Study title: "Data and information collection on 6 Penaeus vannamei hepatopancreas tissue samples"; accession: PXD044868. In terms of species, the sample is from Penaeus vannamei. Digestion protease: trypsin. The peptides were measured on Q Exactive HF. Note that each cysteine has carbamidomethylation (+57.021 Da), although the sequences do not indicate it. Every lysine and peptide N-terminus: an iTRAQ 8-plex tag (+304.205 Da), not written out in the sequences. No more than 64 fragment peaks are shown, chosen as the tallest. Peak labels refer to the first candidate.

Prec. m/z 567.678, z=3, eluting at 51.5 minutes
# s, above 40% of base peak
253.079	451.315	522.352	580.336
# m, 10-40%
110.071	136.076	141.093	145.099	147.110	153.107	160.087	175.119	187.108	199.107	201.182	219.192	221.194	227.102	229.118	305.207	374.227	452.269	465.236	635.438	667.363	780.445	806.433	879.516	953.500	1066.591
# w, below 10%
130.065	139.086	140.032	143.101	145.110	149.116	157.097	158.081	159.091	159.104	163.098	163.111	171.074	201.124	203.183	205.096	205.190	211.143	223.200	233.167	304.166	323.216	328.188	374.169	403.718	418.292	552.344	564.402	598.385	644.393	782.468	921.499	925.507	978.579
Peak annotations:
mz,ion
374.169,int. PEF
451.315,y1
522.352,y2
552.344,a2
580.336,b2
635.438,y3
806.433,b4
925.507,a5
953.500,b5
1066.591,b6
First choice: FQPEFLLAK
Chance of being right: 99%
Also possible: nothing close
Modifications: only the fixed ones; Bonds covered: 6 of 8; Observed mass: 1700.012 Da; Cleavage: one end was not made by the enzyme; Order taken from the database: F1-Q2, P3-E4